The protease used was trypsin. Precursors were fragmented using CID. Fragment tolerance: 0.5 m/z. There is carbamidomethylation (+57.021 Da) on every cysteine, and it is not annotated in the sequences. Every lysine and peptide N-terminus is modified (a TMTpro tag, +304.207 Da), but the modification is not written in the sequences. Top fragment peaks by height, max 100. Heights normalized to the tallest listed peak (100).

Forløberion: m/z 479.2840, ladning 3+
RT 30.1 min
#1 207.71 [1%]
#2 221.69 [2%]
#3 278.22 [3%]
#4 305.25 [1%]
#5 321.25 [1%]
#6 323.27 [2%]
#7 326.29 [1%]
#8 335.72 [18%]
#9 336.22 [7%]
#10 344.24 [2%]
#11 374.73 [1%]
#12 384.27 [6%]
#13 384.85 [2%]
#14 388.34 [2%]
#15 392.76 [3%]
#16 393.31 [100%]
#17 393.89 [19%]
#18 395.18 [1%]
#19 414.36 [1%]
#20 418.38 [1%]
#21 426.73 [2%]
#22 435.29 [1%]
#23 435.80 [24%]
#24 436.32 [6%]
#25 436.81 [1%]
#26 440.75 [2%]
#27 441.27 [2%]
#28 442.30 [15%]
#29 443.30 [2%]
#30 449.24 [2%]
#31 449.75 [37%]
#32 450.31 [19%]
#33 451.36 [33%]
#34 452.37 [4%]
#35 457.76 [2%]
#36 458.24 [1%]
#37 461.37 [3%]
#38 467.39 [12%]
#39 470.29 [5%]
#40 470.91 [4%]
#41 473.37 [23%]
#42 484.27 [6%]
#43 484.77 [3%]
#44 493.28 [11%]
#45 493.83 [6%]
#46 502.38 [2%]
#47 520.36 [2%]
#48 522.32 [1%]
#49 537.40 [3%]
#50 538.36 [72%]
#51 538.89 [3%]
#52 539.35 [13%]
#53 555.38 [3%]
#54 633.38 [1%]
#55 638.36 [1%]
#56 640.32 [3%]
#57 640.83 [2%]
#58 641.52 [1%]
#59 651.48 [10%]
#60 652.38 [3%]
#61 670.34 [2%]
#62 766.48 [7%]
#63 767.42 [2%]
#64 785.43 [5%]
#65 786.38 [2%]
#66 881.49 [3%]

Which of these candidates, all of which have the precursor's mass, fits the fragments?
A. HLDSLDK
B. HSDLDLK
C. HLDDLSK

HLDDLSK, choice C. Matched b and y ion counts: 12 for A, 5 for B and 17 for C.

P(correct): 0.99
Fragment ions:
393.31  b4(2+)
538.36  y2
449.75  b5(2+)
451.36  y1
473.37  precursor-18(3+)
335.72  b3(2+)
442.30  b1
493.28  b6(2+)
651.48  y3
766.48  y4
484.27  b6-18(2+)
785.43  b4
452.37  y1 iso1
555.38  b2
537.40  b2-18
881.49  y5
278.22  b2(2+)
670.34  b3
443.30  b1 iso1
786.38  b4 iso1